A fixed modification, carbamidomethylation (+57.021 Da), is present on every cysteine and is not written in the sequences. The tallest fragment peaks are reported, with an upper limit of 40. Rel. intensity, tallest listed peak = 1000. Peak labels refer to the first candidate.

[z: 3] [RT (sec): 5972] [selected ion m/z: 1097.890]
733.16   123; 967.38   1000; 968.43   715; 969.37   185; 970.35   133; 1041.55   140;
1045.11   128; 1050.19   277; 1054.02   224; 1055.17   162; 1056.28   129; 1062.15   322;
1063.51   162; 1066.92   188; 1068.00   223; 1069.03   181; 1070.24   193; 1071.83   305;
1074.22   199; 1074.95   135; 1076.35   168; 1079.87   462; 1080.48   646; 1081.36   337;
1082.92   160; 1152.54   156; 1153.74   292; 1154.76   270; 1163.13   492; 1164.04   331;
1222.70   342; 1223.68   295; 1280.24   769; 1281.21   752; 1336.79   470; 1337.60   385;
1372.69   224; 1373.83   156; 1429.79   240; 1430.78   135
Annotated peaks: no assignments
Top candidate: unassigned
Precursor neutral mass: 3290.648 Da

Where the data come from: Proteins were proteolysed with trypsin. Fragmented by CID. MS2 resolution: low (0.5 m/z tolerance).